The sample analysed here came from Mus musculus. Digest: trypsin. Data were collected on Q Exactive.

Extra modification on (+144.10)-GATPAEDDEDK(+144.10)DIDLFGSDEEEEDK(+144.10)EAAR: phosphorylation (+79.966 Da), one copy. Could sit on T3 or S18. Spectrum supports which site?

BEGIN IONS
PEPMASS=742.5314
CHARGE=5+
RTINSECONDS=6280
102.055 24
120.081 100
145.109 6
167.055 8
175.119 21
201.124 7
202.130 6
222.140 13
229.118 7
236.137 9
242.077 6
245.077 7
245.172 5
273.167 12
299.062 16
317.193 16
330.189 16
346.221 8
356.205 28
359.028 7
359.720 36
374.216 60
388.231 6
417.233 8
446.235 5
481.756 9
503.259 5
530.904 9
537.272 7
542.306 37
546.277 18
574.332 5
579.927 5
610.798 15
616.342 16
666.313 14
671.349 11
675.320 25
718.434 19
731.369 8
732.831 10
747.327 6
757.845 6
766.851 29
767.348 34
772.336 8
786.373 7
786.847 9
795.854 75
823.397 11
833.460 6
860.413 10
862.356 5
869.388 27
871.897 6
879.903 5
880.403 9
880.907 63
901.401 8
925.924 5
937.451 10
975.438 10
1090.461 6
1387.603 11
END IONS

The location is S18: (+144.10)-GATPAEDDEDK(+144.10)DIDLFGS(+79.97)DEEEEDK(+144.10)EAAR. The assignment to S18 agrees with b3 at 374.216, b5 at 542.306 and b14^2 at 880.907, while the assignment to T3 does not.

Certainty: 99%
Annotation:
- imm F, 120.081
- y13-H3PO4^2, 795.854
- b14^2, 880.907
- b3, 374.216
- b5, 542.306
- y5^2, 359.720
- y12-H3PO4^2, 767.348
- b12^2, 766.851
- b3-H2O, 356.205
- y14-H3PO4^2, 869.388
- y10^2, 675.320
- imm E, 102.055
- y1, 175.119
- y5, 718.434
- y8^2, 546.277
- int. DK(+144.10)DI, 616.342
- y3, 317.193
- y9^2, 610.798
- y10-H2O^2, 666.313
- b2, 273.167
- b13^2, 823.397
- b6, 671.349
- y11^2, 732.831
- b15^2, 937.451
- y7^2, 481.756
- y6^2, 417.233
- b8, 901.401
- a3, 346.221
- int. DI-CO, 201.124
- int. DI, 229.118
- b7, 786.373
- int. ED, 245.077
- y8-H2O^2, 537.272
- int. DK(+144.10), 388.231
- b1, 202.130
- b14-H2O^2, 871.897
- b12-H2O^2, 757.845
- tag ion, 145.109
- y6, 833.460
- a2, 245.172
- y15-H3PO4^2, 925.924
- y4, 446.235
- int. DK(+144.10)D, 503.259